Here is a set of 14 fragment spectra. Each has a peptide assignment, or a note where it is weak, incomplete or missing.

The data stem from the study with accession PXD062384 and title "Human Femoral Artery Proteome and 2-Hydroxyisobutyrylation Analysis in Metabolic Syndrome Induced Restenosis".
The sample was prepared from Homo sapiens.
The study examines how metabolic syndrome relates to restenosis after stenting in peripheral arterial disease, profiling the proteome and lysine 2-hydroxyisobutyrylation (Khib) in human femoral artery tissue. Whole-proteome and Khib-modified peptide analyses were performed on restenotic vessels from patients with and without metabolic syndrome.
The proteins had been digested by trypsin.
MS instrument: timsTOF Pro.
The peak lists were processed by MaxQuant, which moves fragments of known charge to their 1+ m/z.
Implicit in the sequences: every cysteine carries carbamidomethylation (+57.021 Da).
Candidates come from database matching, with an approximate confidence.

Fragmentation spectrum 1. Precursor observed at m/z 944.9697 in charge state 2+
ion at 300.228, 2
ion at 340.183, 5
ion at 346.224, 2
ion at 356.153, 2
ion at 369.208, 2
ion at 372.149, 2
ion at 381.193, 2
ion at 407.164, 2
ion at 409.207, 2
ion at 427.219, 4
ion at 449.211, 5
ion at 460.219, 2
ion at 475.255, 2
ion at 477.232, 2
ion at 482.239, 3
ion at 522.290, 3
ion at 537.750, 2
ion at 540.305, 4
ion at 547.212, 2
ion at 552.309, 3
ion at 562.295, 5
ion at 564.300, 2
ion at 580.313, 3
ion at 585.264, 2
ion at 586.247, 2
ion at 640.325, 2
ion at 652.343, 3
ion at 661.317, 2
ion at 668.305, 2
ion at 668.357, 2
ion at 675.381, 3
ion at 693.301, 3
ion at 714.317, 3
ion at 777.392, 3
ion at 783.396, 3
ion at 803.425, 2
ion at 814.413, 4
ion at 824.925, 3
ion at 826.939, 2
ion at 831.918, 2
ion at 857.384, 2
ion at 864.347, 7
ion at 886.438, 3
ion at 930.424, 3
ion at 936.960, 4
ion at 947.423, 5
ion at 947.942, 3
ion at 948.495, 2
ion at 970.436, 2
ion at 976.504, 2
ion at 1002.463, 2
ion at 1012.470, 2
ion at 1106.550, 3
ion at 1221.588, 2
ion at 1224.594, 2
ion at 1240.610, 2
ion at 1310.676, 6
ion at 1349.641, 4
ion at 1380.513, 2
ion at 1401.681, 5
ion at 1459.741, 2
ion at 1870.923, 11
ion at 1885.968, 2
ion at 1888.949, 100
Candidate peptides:
* PEISIQDMTAQVTSPSGK - fairly high, 90%
Mods: none | Formula: C79H133N21O30S | Mass error: +0.0 ppm | Protein match: Filamin-A (FLNA, P21333) | Specificity: one end was not made by the enzyme | Order not fixed by the main ion series: P1-E2, M8-A10, Q11-T13, S14-K18
Peak annotations: b3 at 340.183, b4-18 at 409.207, b4 at 427.219, y5 at 475.255, b5-18 at 522.290, b5 at 540.305, b6 at 668.357, b7 at 783.396, y8 at 803.425, y16^2+ at 831.918, y11 at 1106.550, y12 at 1221.588, y13 at 1349.641

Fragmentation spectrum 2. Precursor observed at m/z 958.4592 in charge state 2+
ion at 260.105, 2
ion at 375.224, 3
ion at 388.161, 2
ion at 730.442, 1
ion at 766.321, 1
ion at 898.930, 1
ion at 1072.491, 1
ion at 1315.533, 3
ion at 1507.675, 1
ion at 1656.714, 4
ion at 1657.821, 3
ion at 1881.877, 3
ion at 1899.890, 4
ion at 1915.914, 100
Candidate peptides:
* MQQQLDEYQELLDIK with a sodium ion in place of a proton (+21.982 Da) (unlocalised) - low, 40%
* anything else - low, 60%
Peak annotations: b2 at 260.105, y3 at 375.224, b3 at 388.161, y6 at 730.442, b6 at 766.321, b10 at 1315.533, b13 at 1656.714, precursor at 1915.914

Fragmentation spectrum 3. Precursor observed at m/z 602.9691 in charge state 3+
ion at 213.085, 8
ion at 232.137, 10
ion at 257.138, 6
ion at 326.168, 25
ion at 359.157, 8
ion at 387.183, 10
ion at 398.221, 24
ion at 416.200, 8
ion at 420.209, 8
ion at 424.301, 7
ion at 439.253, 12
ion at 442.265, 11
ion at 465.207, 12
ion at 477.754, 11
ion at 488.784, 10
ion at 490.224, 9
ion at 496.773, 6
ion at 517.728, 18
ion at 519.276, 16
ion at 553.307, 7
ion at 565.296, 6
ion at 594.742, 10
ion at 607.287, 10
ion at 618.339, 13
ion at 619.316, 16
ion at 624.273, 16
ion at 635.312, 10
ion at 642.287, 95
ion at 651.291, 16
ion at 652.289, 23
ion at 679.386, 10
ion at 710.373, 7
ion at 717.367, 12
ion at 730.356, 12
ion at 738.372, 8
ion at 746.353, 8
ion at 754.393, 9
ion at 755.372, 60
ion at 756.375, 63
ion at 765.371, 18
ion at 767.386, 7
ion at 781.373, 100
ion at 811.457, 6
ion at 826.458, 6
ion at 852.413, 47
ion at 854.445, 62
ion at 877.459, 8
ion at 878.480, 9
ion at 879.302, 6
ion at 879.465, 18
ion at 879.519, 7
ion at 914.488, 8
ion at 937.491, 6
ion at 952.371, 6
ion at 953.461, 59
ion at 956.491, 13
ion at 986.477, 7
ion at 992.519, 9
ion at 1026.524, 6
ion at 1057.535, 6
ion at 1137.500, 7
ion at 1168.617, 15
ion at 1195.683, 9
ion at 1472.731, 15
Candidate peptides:
* HFLEN(deam)LVTAFDVGSEK - high, 98%
Mods: deamidation on N5 | Formula: C82H123N19O27 | Mass error: +1.0 ppm | Protein match: Collagen alpha-1(XIV) chain (COL14A1, Q05707) | Order not fixed by the main ion series: H1-L3, E4-N5, F10-D11, G13-K16
Peak annotations: a2 at 257.138, internal-DVGS at 359.157, b3 at 398.221, y4 at 420.209, y5 at 519.276, b5-18 at 624.273, b5 at 642.287, b6 at 755.372, y7 at 781.373, y8 at 852.413, b7 at 854.445, b8-18 at 937.491, y9 at 953.461, b9 at 1026.524

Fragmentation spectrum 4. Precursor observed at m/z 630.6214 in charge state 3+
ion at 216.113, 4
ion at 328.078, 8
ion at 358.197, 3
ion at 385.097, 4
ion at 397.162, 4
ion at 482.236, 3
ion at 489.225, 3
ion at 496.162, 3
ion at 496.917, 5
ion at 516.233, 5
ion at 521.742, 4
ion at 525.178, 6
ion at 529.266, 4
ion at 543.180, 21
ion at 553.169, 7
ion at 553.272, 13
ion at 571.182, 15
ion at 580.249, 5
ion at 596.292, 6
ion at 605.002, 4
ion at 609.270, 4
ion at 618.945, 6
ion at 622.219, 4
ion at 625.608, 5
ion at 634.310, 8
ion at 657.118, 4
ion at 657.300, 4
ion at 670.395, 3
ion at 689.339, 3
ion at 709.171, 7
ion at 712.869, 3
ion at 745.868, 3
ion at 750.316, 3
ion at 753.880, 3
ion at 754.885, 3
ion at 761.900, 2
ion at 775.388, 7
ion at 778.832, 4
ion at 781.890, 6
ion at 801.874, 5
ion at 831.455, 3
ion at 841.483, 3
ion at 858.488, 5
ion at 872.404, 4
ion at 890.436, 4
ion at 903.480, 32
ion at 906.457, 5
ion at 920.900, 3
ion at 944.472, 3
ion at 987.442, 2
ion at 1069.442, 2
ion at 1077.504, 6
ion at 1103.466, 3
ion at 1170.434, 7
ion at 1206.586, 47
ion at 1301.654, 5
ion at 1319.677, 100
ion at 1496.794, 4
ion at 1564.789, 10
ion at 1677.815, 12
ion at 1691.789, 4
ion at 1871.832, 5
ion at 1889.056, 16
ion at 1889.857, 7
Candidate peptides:
* DN(-nh3)DGWLTSDPRKQCSK - low, 40%
* anything else - low, 60%
Peak annotations: b3 at 328.078, b4 at 385.097, a5 at 543.180, b5-18 at 553.169, y9^2+ at 553.272, b5 at 571.182, y13^2+ at 781.890, y7 at 903.480, y10 at 1206.586, y11-18 at 1301.654, y11 at 1319.677, y14 at 1677.815

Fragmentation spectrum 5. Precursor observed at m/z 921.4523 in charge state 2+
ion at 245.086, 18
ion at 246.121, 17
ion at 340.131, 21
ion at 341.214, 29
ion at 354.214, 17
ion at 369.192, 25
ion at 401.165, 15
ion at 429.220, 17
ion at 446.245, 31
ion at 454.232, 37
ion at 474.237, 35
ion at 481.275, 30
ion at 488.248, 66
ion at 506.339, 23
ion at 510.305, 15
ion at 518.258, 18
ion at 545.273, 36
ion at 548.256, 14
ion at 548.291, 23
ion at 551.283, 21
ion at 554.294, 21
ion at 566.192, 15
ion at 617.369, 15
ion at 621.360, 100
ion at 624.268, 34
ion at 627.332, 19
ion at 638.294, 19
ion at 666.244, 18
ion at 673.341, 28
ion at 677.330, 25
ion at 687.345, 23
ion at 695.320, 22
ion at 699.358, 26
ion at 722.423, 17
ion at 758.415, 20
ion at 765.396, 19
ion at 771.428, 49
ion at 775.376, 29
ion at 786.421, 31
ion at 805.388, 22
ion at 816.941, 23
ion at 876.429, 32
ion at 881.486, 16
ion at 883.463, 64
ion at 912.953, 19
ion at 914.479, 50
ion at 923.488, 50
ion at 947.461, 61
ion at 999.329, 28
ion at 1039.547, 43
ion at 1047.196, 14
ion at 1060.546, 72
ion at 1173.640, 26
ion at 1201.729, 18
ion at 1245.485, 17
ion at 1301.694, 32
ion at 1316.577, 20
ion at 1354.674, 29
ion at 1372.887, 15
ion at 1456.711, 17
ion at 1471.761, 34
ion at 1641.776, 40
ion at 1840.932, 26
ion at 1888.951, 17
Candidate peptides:
* LSWTADEGVFDN(deam)FVLK - medium, 65%
* anything else - very low, 35%
Peak annotations: b3-18 at 369.192, internal-DEGV at 401.165, b4 at 488.248, y4 at 506.339, y5 at 621.360, y7 at 883.463, precursor-17^2+ at 912.953, y9 at 1039.547, y12 at 1354.674, y14 at 1641.776

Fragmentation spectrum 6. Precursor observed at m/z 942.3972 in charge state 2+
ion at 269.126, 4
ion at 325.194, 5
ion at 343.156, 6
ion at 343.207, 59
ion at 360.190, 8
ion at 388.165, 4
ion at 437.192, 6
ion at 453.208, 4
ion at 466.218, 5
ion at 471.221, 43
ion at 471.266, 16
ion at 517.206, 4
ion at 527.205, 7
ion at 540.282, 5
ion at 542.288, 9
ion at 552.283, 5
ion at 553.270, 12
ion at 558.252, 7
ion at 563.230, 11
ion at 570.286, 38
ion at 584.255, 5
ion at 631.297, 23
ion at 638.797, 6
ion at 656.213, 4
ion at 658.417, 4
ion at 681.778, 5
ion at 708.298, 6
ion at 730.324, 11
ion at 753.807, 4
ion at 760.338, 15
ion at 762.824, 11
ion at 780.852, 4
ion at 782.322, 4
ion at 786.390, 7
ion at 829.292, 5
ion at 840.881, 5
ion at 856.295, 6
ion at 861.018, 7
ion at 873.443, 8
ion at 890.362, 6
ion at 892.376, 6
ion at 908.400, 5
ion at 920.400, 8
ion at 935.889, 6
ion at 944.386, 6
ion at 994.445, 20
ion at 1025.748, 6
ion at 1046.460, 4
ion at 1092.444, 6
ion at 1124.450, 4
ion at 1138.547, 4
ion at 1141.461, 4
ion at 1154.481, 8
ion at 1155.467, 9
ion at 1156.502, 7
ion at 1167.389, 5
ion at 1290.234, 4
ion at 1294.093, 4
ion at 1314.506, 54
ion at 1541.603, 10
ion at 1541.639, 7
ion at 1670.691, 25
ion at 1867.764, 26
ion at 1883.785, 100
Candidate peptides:
* NVEQVCCSFECQPAR - high, 99%
Mods: only the fixed ones | Formula: C75H118N24O27S3 | Mass error: +2.0 ppm | Protein match: Collagen alpha-1(VI) chain (COL6A1, P12109) | Specificity: one end was not made by the enzyme | Order not fixed by the main ion series: N1-V2, S8-F9, P13-R15
Peak annotations: b3 at 343.156, y3 at 343.207, internal-QVC at 388.165, b4-18 at 453.208, b4 at 471.221, y4 at 471.266, internal-EQVC at 517.206, b5-18 at 552.283, b5-17 at 553.270, b5 at 570.286, y5 at 631.297, b6 at 730.324, y6 at 760.338, b7 at 890.362, y8 at 994.445, b9 at 1124.450, y9 at 1154.481, y10 at 1314.506, b12 at 1541.603, y12 at 1541.639, y13 at 1670.691, precursor at 1883.785

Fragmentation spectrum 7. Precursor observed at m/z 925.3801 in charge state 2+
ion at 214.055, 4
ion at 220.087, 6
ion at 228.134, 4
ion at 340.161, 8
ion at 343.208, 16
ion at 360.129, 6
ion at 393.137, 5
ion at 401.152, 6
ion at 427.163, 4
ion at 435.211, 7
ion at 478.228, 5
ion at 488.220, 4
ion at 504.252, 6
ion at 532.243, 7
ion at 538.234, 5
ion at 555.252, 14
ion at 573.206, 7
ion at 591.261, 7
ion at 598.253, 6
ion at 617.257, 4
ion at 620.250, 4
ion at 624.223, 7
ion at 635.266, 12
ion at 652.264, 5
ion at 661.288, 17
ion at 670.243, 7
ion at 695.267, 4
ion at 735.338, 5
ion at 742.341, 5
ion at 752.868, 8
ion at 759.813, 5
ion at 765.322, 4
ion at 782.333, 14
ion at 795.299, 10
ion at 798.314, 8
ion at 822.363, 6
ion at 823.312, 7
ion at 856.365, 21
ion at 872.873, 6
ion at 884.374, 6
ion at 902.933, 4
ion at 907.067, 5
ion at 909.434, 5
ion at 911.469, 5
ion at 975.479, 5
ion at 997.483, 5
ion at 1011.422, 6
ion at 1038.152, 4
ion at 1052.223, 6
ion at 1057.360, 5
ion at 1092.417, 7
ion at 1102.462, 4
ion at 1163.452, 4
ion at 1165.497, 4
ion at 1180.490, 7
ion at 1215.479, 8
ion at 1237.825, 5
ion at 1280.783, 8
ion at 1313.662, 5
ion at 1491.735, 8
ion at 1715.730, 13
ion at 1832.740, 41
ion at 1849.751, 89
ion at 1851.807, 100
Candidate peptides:
* TM(ox)SGLECQAWDSQSPH - medium, 80%
* anything else - very low, 20%
Peak annotations: y3 at 340.161, b4 at 393.137, b5-18 at 488.220, y5-17 at 538.234, y5 at 555.252, b6-18 at 617.257, b6 at 635.266, y6-18 at 652.264, b7 at 795.299, y7 at 856.365, b10-17 at 1163.452, b10 at 1180.490, y10 at 1215.479, precursor at 1849.751

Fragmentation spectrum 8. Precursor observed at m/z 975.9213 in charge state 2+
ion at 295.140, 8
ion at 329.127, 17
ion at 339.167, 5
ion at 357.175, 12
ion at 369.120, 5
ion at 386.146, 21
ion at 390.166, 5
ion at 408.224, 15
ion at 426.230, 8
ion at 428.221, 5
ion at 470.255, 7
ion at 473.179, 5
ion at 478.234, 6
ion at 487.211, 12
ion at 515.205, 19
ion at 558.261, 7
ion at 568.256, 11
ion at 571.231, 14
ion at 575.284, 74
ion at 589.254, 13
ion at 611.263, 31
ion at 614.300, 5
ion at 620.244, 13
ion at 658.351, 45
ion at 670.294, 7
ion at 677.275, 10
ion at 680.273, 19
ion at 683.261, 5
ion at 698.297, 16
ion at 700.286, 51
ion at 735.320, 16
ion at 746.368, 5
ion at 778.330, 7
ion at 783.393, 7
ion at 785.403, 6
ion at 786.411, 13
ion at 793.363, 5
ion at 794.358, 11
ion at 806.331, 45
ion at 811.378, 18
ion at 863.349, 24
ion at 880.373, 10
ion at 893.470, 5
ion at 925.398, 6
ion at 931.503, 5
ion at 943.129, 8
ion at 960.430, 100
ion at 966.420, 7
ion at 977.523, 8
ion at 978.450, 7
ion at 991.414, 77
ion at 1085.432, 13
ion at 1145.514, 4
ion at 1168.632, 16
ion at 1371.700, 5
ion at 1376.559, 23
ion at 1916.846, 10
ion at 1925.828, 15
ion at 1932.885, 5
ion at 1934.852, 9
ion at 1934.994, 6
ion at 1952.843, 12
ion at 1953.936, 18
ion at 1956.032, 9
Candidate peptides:
* YQPCAWGQPQCPQSIM - fairly high, 90%
Mods: only the fixed ones | Formula: C84H123N23O25S3 | Mass error: +3.0 ppm | Protein match: EMILIN-1 (EMILIN1, Q9Y6C2) | Specificity: one end was not made by the enzyme | Order not fixed by the main ion series: Y1-A5, P9-Q10, Q13-M16
Peak annotations: internal-PCA at 329.127, internal-CPQS at 473.179, y4 at 478.234, internal-PCAW at 515.205, y5-17 at 558.261, y5 at 575.284, internal-PQCPQ at 611.263, b5 at 620.244, internal-PQCPQS at 698.297, internal-PCAWGQ at 700.286, y6 at 735.320, b6 at 806.331, b7 at 863.349, y8 at 960.430, b8 at 991.414, y10 at 1145.514, b11 at 1376.559

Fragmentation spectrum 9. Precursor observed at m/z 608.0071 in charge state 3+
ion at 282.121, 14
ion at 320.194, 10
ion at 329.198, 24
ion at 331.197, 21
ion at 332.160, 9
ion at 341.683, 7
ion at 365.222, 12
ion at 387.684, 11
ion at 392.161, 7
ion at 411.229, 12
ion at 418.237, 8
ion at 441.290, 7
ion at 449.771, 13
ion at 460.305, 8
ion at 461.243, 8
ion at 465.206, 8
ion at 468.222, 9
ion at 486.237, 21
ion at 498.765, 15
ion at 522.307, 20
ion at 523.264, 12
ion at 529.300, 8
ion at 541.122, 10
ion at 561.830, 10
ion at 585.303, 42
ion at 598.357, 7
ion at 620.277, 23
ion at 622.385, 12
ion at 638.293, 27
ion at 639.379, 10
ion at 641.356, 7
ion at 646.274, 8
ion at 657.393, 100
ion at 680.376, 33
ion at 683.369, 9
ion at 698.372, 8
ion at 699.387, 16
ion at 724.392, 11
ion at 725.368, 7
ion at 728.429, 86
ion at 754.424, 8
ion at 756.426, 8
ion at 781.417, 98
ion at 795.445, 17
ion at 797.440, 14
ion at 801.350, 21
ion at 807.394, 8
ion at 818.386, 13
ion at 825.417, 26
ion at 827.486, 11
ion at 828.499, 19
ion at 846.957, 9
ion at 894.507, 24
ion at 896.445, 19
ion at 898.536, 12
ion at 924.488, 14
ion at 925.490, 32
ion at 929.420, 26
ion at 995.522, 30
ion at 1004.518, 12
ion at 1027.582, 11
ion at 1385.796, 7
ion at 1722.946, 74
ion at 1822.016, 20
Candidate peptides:
* VPGSPFPLEAVAPTKPSK - fairly high, 90%
Mods: none | Formula: C85H136N20O24 | Mass error: -2.3 ppm | Protein match: Filamin-A (FLNA, P21333) | Specificity: one end was not made by the enzyme | Order not fixed by the main ion series: P2-F6, P7-L8, P13-K15, P16-K18
Peak annotations: y6-18^2+ at 320.194, y6^2+ at 329.198, y3 at 331.197, internal-SPF at 332.160, y9^2+ at 449.771, internal-PGSPF at 486.237, y11-18^2+ at 561.830, b6 at 585.303, y6-18 at 639.379, y6 at 657.393, y7 at 728.429, b8 at 795.445, y9 at 898.536, b9 at 924.488, b10 at 995.522, y10 at 1027.582, y17 at 1722.946, precursor at 1822.016

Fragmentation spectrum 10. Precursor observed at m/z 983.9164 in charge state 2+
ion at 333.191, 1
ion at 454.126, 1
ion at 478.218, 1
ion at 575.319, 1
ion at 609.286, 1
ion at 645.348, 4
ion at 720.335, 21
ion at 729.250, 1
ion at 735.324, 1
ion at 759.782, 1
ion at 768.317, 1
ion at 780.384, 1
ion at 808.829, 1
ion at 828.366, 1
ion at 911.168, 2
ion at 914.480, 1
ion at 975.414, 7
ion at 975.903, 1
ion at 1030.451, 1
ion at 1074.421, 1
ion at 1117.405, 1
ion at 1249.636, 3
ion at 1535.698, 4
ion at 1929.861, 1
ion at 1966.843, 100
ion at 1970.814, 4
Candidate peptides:
* NDSDPTYGQQGHPNTWK with a sodium ion in place of a proton (+21.982 Da); the site is not settled - very low, 35%
* anything else - medium, 65%
Peak annotations: y2 at 333.191, b4 at 454.126, y5 at 645.348, b15-18^2+ at 808.829, precursor-17^2+ at 975.414

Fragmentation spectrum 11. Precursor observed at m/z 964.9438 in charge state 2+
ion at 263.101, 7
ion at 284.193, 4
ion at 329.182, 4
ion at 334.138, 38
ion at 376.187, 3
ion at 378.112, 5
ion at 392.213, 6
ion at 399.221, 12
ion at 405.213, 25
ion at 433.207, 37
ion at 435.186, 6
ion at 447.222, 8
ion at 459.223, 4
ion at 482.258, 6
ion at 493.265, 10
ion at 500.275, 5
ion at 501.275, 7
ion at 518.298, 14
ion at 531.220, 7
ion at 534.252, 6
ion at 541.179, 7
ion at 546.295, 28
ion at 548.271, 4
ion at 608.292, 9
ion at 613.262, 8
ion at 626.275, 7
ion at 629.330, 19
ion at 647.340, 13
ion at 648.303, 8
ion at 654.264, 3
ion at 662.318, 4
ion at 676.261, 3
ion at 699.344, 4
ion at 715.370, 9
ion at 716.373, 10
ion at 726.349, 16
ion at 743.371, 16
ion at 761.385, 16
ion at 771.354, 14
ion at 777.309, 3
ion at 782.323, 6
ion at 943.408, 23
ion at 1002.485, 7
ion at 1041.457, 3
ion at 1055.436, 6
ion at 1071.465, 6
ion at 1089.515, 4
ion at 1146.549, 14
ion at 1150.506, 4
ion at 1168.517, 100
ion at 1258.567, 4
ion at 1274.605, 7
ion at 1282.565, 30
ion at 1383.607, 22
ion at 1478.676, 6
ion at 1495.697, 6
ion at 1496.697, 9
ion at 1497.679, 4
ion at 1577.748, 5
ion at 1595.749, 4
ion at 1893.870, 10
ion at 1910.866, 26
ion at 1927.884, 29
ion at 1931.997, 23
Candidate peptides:
* FN(deam)AVLTNPQGDYDTSTGK - fairly high, 95%
Mods: deamidation on N2 | Formula: C83H125N21O32 | Mass error: -3.6 ppm | Protein match: Complement C1q subcomponent subunit C (C1QC, P02747) | Order not fixed by the main ion series: F1-N2, G10-D11, S15-K18
Peak annotations: b2 at 263.101, internal-LTN at 329.182, b3 at 334.138, y4 at 392.213, a4 at 405.213, b4 at 433.207, y5 at 493.265, a5 at 518.298, b5 at 546.295, y6 at 608.292, b6-18 at 629.330, b6 at 647.340, internal-PQGDYD at 676.261, b7-18 at 743.371, b7 at 761.385, y7 at 771.354, y9 at 943.408, y10 at 1071.465, y11-18 at 1150.506, y11 at 1168.517, y12 at 1282.565, y13 at 1383.607, y14-18 at 1478.676, y14 at 1496.697, y15-18 at 1577.748, y15 at 1595.749

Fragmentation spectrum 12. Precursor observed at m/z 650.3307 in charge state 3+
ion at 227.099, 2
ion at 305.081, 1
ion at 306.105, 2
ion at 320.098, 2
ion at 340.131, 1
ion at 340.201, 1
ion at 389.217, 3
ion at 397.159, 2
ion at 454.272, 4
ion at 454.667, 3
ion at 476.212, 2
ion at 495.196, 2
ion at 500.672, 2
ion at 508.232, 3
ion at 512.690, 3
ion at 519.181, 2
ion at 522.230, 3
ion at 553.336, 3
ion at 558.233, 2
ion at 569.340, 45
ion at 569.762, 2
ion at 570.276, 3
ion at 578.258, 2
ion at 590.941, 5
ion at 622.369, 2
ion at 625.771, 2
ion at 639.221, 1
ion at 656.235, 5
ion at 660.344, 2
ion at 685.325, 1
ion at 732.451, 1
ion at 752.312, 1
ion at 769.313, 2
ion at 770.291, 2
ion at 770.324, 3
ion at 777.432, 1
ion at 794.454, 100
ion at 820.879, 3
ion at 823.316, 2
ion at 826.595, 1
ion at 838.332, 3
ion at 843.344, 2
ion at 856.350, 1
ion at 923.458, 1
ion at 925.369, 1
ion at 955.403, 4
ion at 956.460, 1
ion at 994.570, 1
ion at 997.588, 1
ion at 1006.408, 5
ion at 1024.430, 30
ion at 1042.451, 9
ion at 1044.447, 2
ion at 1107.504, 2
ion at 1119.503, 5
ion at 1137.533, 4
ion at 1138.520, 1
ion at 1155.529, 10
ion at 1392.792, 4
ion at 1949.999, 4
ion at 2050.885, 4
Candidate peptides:
* SDHDNSLSVSIPQPSPLR - fairly high, 90%
Mods: none | Formula: C82H133N25O30 | Mass error: +2.7 ppm | Protein match: Aggrecan core protein (ACAN, P16112) | Specificity: one end was not made by the enzyme | Order not fixed by the main ion series: S1-H3, D4-S6, P12-Q13, P14-R18
Peak annotations: b6-17^2+ at 320.098, b3 at 340.131, y6-18^2+ at 340.201, y7-17^2+ at 389.217, y8^2+ at 454.272, y5 at 569.340, b11-17^2+ at 569.762, b11^2+ at 578.258, b6 at 656.235, b7 at 769.313, y7-17 at 777.432, y7 at 794.454, b8-18 at 838.332, b8 at 856.350, b9 at 955.403, y9 at 994.570, b10-18 at 1024.430, b10 at 1042.451, b11-18 at 1137.533, b11-17 at 1138.520, b11 at 1155.529

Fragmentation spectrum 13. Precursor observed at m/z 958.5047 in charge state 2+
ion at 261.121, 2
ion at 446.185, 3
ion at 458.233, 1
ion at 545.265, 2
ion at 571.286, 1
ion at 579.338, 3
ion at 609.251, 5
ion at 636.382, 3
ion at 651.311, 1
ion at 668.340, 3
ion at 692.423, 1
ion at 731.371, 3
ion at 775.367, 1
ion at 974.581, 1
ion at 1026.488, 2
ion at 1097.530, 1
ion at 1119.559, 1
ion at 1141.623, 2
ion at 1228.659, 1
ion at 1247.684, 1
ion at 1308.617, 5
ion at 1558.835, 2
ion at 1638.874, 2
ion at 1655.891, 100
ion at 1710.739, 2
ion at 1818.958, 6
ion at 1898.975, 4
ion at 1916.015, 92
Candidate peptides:
* PYPPNVGEEIQIGHIPR - fairly high, 90%
Mods: none | Formula: C87H134N24O25 | Mass error: -0.2 ppm | Protein match: Fibronectin (FN1, P02751) | Order not fixed by the main ion series: P4-V6, G7-Q11, G13-R17
Peak annotations: b2 at 261.121, y5 at 579.338, b6-17 at 651.311, b6 at 668.340, y6 at 692.423, y14 at 1558.835, y15-17 at 1638.874, y15 at 1655.891, y16 at 1818.958, precursor at 1916.015

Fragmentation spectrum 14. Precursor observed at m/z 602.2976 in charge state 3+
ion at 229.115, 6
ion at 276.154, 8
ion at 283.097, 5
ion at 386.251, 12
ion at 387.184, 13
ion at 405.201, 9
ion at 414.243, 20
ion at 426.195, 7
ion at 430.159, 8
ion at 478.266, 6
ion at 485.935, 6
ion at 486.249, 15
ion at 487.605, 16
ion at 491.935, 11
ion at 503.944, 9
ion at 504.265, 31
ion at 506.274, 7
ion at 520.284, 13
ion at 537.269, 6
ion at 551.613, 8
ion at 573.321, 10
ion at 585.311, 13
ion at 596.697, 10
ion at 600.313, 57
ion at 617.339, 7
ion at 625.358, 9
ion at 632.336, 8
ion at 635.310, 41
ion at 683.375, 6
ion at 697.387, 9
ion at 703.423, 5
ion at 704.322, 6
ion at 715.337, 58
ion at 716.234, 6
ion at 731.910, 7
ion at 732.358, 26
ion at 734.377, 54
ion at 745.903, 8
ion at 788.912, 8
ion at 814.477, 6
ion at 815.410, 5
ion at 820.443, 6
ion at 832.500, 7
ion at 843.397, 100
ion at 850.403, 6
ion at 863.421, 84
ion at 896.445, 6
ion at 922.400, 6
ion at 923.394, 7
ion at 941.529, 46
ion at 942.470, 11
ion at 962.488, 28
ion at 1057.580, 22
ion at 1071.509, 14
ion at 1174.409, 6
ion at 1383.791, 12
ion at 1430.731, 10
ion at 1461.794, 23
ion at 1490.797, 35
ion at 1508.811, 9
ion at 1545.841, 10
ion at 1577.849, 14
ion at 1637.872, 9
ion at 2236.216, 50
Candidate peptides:
* RGSIGEN(deam)QVEVMVEEK - high, 99%
Mods: deamidation on N7 | Formula: C74H125N21O29S | Mass error: +2.0 ppm | Protein match: Caldesmon (CALD1, Q05682) | Order not fixed by the main ion series: R1-I4, G5-E6, E15-K16
Peak annotations: y2 at 276.154, a4 at 386.251, y3-18 at 387.184, y3 at 405.201, b4 at 414.243, internal-GEN(deam)Q at 430.159, y4-18 at 486.249, y4 at 504.265, y9-17^2+ at 537.269, b6 at 600.313, y5 at 635.310, b7 at 715.337, y6 at 734.377, b8 at 843.397, y7 at 863.421, b9 at 942.470, y8 at 962.488, b10 at 1071.509